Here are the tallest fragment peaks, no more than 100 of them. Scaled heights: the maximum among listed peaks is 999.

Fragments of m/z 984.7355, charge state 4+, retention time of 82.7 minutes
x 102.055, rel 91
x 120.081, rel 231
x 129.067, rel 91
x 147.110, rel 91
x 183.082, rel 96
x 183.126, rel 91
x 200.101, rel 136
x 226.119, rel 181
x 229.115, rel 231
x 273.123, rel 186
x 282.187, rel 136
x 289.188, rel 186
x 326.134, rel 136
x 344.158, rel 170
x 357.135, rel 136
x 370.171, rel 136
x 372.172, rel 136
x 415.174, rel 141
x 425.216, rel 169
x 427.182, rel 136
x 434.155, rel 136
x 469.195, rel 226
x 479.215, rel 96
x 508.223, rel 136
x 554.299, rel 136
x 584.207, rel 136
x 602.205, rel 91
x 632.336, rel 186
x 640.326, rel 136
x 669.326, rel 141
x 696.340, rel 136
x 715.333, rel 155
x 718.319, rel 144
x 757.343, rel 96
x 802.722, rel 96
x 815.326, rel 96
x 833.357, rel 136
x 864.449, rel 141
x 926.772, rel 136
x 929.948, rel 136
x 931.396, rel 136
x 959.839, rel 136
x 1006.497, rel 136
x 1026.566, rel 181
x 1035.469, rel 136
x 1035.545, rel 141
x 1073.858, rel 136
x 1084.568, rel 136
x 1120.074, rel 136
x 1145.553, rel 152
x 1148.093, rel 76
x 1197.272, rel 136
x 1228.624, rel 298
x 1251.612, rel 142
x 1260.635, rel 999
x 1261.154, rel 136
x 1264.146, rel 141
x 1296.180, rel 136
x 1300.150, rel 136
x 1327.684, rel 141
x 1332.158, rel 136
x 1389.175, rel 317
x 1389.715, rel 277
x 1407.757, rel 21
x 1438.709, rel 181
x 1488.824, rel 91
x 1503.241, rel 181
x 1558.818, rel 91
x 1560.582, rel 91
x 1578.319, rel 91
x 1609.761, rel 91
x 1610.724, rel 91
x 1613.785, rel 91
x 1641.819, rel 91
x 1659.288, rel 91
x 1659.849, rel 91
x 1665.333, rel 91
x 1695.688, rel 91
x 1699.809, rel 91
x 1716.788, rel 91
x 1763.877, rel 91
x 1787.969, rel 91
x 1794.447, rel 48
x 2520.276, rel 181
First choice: AQM[+15.9949]SGQVNVEVDAAPQQDLSKIM[+15.9949]AEIRDQYEAVAAK
Estimated confidence: 90%
Mods: oxidation on M3 and oxidation on M23 | Calculated monoisotopic mass: 3934.9041 Da | Explained intensity: 31% | Order not fixed by the main ion series: A1-Q2, S4-V7, N8-V9, D12-A13, P15-Q16, Q17-E25, I26-V33, A34-K36
Fragment annotation: E immonium (102.055) | b2 (200.101) | y3 (289.188) | b4-CH4SO (370.171) | int APQQ (425.216) | y11²⁺ (632.336) | b7 (718.319) | b8-NH3 (815.326) | y23³⁺ (864.449) | y20²⁺ (1148.093) | y33³⁺ (1197.272) | y22-H2O²⁺ (1251.612) | y22²⁺ (1260.635) | y23²⁺ (1296.180) | y25²⁺ (1389.175) | y26²⁺ (1438.709) | y27²⁺ (1503.241) | y16-CH4SO (1787.969) | y22 (2520.276)

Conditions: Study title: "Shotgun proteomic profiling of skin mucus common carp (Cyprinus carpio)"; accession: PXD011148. The biological source of the sample is Cyprinus carpio. The sample: material: skin mucus; treatment: Ichthyophthirius multifiliis exposure by cohabitation; time: 9 days post-exposure; group: exposed 9 days. Digestion of the proteins employed trypsin. Acquired on TripleTOF 5600.